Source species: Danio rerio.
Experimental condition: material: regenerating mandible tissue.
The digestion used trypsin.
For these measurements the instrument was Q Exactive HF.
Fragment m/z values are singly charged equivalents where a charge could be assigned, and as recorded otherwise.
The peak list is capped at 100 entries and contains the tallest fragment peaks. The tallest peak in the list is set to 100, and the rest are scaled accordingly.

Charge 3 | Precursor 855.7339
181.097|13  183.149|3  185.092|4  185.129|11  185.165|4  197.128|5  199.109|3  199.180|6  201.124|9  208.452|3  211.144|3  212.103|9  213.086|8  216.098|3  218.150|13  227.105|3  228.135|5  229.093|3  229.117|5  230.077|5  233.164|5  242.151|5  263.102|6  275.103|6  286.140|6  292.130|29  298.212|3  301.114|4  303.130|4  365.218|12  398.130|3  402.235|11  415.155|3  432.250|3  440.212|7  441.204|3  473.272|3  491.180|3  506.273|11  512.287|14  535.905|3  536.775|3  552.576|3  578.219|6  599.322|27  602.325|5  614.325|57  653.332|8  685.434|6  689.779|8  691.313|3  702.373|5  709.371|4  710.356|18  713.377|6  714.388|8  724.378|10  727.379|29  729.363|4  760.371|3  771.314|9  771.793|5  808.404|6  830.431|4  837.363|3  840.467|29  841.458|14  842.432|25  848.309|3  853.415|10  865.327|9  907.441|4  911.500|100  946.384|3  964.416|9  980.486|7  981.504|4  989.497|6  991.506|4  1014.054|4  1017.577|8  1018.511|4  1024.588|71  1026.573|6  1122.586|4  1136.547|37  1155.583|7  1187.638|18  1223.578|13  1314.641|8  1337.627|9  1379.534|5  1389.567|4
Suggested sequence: YQTNDNEVADNNYLALQSFFAK, 0.99
Modified residues: none
Cleavages seen: 12 of 21
From protein: Carboxypeptidase (si:ch211-122f10.4, F1QYP6)
Precursor neutral mass: 2564.180 Da
Residues whose order the peaks leave open: Y1-Q2, T3-E7, A9-N12, A21-K22
Annotation: y8 (911.500), y9 (1024.588), y7 (840.467), y6 (727.379), b2 (292.130), y5 (599.322), y15-NH3++ (842.432), y6-NH3 (710.356), y10 (1187.638), y4 (512.287), y2 (218.150), y3 (365.218), int. LA (185.129), y2-NH3 (201.124), b8 (964.416), b7 (865.327), b2-NH3 (275.103), int. VAD (286.140), int. ND (230.077), int. EV (229.117), int. LQ (242.151), int. ADN (301.114), y6-H2O (709.371), b7-NH3 (848.309), b8-H2O (946.384), int. NN (229.093), int. LAL (298.212), int. TN (216.098), int. ADNN (415.155)